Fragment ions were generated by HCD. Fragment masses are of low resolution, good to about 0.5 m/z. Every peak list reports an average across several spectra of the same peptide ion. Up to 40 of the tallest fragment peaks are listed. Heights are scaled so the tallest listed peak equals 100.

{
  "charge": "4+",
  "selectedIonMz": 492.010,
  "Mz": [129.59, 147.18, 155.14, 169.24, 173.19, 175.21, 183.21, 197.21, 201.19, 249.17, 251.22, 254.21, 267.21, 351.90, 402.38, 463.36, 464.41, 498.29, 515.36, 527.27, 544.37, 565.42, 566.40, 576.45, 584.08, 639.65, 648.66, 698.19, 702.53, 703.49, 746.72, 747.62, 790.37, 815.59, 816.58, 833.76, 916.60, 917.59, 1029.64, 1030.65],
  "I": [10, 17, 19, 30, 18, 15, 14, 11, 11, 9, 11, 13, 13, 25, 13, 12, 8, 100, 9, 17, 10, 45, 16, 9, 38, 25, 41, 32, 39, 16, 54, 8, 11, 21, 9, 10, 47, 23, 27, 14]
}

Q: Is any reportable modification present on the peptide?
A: No reportable modification.

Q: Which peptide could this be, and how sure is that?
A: EAVSSPVEHLTLHYQVR, probability 0.99

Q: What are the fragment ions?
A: 175.21 y1 | 402.38 y3 | 565.42 y4 | 702.53 y5 | 351.90 y5^2 | 815.59 y6 | 916.60 y7 | 1029.64 y8 | 515.36 y8^2 | 584.08 y9^2 | 648.66 y10^2 | 698.19 y11^2 | 746.72 y12^2 | 498.29 y12^3 | 790.37 y13^2 | 527.27 y13^3 | 833.76 y14^2 | 201.19 b2 | 639.65 y10-H2O^2 | 183.21 b2-H2O | 173.19 a2 | 566.40 y4+i | 703.49 y5+i | 816.58 y6+i | 917.59 y7+i | 1030.65 y8+i

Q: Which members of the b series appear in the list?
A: b2.

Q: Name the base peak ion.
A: At m/z 498.29 the ion is y12^3, which denotes the last 12 residues (PVEHLTLHYQVR), charge 3+.

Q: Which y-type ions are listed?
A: y1, y3, y4, y5, y6, y7, y8, y9, y10, y11, y12, y13 and y14.

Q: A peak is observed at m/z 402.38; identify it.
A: That's y3 at m/z 402.38, in other words the last 3 residues (QVR), charge 1+.